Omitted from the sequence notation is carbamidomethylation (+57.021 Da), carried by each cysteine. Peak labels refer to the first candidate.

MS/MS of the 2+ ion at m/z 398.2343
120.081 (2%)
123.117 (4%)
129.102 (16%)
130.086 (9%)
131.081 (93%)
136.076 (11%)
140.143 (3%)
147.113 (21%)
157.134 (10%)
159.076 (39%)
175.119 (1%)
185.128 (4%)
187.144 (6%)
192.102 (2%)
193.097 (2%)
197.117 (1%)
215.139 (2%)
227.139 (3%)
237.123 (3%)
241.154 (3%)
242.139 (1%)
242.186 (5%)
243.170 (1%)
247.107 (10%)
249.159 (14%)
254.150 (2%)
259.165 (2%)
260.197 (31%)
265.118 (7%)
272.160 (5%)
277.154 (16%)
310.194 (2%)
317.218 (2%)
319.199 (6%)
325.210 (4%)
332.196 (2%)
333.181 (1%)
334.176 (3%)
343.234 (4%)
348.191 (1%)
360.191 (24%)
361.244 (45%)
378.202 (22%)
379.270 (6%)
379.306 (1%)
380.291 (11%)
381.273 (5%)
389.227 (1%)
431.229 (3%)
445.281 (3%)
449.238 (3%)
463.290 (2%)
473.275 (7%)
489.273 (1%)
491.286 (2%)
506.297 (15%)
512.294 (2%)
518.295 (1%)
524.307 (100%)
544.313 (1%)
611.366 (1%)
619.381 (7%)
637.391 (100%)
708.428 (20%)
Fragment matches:
ion	m/z
y1	147.113
y2	260.197
y3	361.244
y4	524.307
y5	637.391
y5 2+	319.199
y6	708.428
b2	159.076
b3	272.160
y1-H2O	129.102
y1-NH3	130.086
y2-H2O	242.186
y2-NH3	243.170
y3-H2O	343.234
y4-H2O	506.297
y5-H2O	619.381
y5-H2O 2+	310.194
b3-H2O	254.150
a2	131.081
precursor-H2O 2+	389.227
int. AI-CO	157.134
int. AI	185.128
int. TL-CO	187.144
int. TL	215.139
int. YT-CO	237.123
int. YT-H2O	247.107
int. IY-CO	249.159
int. YT	265.118
int. IY	277.154
int. AIY	348.191
int. IYT-H2O	360.191
int. IYT	378.202
int. AIYT	449.238
int. IYTL	491.286
immonium Y	136.076
Sequence: SAIYTLK (very strong)
Modifications: none; Calculated monoisotopic mass: 794.4538 Da; Error: +0.3 ppm; Matched intensity: 89%

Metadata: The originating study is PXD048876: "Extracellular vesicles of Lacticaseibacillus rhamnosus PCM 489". Digestion enzyme: trypsin. The spectra were recorded on Q Exactive HF.